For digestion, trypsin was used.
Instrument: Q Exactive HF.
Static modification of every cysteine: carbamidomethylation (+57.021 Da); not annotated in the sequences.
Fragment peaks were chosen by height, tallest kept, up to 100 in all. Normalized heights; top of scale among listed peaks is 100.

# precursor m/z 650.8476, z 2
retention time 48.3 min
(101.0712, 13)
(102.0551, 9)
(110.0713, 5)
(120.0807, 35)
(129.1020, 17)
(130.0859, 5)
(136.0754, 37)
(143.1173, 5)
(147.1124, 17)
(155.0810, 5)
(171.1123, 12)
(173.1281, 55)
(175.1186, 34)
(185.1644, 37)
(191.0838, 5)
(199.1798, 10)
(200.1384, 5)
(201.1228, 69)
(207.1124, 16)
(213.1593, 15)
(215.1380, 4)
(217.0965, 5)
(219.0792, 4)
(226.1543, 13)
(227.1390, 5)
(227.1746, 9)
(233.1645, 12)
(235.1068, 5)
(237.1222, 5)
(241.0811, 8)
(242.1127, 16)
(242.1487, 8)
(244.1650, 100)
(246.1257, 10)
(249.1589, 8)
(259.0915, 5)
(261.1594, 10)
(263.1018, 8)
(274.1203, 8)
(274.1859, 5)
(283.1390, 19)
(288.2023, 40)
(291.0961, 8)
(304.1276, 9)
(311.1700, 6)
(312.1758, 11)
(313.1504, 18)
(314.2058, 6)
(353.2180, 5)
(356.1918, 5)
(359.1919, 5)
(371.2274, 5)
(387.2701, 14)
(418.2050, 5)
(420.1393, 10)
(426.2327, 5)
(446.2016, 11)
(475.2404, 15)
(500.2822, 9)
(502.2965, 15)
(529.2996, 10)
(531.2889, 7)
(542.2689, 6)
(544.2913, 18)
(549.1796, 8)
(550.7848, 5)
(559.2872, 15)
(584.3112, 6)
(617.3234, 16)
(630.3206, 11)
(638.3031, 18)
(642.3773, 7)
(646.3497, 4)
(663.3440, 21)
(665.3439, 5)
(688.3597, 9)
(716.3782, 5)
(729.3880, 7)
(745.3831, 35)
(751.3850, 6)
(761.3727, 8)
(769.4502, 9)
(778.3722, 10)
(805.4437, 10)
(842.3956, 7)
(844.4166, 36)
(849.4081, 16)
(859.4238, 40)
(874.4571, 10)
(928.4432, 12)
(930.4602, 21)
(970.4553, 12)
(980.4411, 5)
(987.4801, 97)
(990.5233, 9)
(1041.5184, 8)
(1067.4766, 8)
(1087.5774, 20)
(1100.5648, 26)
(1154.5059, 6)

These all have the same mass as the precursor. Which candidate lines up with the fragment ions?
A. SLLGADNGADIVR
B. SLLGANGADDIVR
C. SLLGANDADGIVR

Answer: B, SLLGANGADDIVR. Tally of matched b and y ions: 12 for A, 15 for B and 12 for C.

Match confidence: high
Assignments: 173.1281: a2; 175.1186: y1; 201.1228: b2; 242.1487: internal-LGA; 274.1859: y2; 314.2058: b3; 353.2180: b4-H2O; 356.1918: internal-LGAN; 371.2274: b4; 387.2701: y3; 502.2965: y4; 542.2689: y11-NH3(2+); 550.7848: y11(2+); 617.3234: y5; 688.3597: y6; 745.3831: y7; 842.3956: y8-NH3; 859.4238: y8; 930.4602: y9; 970.4553: y10-NH3; 987.4801: y10; 1100.5648: y11